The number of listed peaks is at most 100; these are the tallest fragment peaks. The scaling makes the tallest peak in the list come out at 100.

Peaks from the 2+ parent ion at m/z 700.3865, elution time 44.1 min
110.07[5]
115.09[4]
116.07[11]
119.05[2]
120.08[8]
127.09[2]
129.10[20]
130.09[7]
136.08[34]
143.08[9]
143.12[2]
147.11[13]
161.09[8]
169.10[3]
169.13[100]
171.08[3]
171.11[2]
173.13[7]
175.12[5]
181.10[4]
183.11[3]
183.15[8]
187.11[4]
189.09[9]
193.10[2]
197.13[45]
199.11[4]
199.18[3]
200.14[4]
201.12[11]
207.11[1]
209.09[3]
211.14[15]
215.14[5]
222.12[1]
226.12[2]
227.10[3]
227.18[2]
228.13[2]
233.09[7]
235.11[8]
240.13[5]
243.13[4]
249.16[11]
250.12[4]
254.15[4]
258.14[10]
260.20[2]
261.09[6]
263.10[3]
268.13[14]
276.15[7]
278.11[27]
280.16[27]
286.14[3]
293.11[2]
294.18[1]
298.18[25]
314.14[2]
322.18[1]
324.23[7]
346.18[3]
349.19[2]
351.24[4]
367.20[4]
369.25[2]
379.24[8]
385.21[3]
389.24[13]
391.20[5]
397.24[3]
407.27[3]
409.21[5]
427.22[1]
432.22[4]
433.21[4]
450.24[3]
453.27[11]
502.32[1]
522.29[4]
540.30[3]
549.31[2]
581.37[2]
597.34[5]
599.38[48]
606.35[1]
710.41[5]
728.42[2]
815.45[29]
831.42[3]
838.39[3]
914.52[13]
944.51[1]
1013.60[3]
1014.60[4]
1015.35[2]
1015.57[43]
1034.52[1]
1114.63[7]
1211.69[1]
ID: STPVTVSEPLLEK
Confidence in the match: very high, 99%
Lower-ranked matches: none
Formula: C62H106N14O22
Theoretical neutral mass: 1398.7606 Da
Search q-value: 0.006
Protein match: DNA repair protein RAD52 homolog (RAD52, P43351)
Position in protein: 299-311
Species: Homo sapiens
Neutral mass: 1398.758 Da
Specificity: one end was not made by the enzyme
Annotated peaks:
y1-H2O 129.10
y1-NH3 130.09
y1 147.11
a2 161.09
b2-H2O 171.08
b2 189.09
a3 258.14
b3-H2O 268.13
y2 276.15
internal TPV-H2O 280.16
b3 286.14
internal TPV 298.18
internal SEP 314.14
internal PLL 324.23
b4-H2O 367.20
b4 385.21
y3 389.24
internal PVTV 397.24
internal SEPL 427.22
internal EPLL 453.27
y4 502.32
y10-NH3(2+) 549.31
y5-H2O 581.37
y11-H2O(2+) 597.34
y5 599.38
y11(2+) 606.35
y6-H2O 710.41
y6 728.42
y7 815.45
y8 914.52
y9 1015.57
y10 1114.63
y11 1211.69

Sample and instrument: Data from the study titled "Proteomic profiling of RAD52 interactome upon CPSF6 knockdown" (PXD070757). Organism of origin: Homo sapiens. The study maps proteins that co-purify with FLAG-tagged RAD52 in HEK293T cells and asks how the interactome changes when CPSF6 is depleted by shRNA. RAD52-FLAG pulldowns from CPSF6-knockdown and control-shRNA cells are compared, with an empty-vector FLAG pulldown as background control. Sample conditions: strain: HEK293T; material: cells; genotype: control shRNA; treatment: RAD52-FLAG bait; extract: anti-FLAG immunoprecipitation. The enzyme used for digestion was trypsin. Measured on Q Exactive (HCD).